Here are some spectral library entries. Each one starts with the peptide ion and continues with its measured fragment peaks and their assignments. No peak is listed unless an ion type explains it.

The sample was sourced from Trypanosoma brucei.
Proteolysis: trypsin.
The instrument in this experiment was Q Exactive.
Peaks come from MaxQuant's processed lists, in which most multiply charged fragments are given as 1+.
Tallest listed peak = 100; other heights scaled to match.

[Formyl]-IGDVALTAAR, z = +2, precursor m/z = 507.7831
114.092 ... 5 = a1
142.086 ... 8 = b1
157.134 ... 4 = int(AL-CO)
158.092 ... 3 = y1-NH3
171.113 ... 4 = a2
173.056 ... 7 = int(GD)
175.119 ... 26 = y1
185.128 ... 9 = int(AL)
199.108 ... 21 = b2
246.157 ... 3 = y2
286.141 ... 10 = a3
296.125 ... 7 = b3-H2O
314.135 ... 42 = b3
317.194 ... 11 = y3
385.207 ... 10 = a4
413.203 ... 20 = b4
418.241 ... 27 = y4
531.325 ... 41 = y5
602.363 ... 100 = y6
701.430 ... 19 = y7
Reliability: probable

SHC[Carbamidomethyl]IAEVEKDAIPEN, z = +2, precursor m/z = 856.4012
110.072 ... 3 = imm. H
199.108 ... 17 = int(PE-CO)
225.099 ... 40 = b2
227.103 ... 56 = int(PE)
244.093 ... 10 = y2-H2O
262.105 ... 3 = y2
274.123 ... 2 = int(C[Carbamidomethyl]I)
341.147 ... 2 = y3-H2O
342.129 ... 5 = y3-NH3
359.157 ... 100 = y3
385.130 ... 23 = b3
428.251 ... 2 = int(KDAI)
498.213 ... 3 = b4
569.254 ... 4 = b5
585.268 ... 3 = b10^2+
698.295 ... 16 = b6
797.365 ... 12 = b7
926.404 ... 8 = b8
1240.559 ... 16 = b11
1353.638 ... 32 = b12
Reliability: secure